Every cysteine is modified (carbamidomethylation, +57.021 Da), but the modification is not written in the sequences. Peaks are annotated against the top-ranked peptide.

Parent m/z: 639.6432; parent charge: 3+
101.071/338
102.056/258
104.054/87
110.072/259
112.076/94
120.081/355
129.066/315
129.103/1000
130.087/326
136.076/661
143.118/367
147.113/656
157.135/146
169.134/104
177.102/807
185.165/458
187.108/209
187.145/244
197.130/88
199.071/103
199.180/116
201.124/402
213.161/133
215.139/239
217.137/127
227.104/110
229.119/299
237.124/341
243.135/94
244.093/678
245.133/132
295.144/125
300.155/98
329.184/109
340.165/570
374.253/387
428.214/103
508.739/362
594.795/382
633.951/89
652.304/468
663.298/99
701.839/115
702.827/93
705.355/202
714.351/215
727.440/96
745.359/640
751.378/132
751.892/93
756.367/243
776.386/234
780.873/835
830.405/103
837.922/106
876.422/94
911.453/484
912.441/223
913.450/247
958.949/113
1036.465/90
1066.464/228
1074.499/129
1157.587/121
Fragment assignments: 147.11 = y(1) +K, 374.25 = y(3) +AR, 705.36 = y(6) +SED, 776.39 = y(7) +A, 913.45 = y(8) +H, 594.80 = y(10)++ +FQ, 652.30 = y(11)++ +D, 701.84 = y(12)++ +V, 745.36 = y(13)++ +S, 780.87 = y(14)++ +A, 129.07 = b(2) +GA, 244.09 = b(3) +D, 428.21 = b(5) +LA, 876.42 = b(9), 129.10 = y(1)-H2O, 130.09 = y(1)-NH3, 101.07 = a(2), 300.16 = internal ADL, 102.06 = E immonium, 110.07 = H immonium, 120.08 = F immonium
Best candidate: GADLASVDFQHASEDARK
Confidence in the match: 99%
Other contenders: none in contention
Mods: none | Monoisotopic mass: 1915.9024 Da | Error: +2.8 ppm | Explained intensity: 47% | From protein: Leukocyte elastase inhibitor (SERPINB1, P30740) | Location: 113-130 | Organism: Homo sapiens | Order not shown by the fragments: G1-A2, S13-D15, A16-R17

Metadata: Source species: Homo sapiens. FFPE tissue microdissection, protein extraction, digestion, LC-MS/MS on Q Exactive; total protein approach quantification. Experimental condition: material: colorectal tissue, microdissected cells (FFPE); clinical group: adenoma. Fragmentation used: HCD.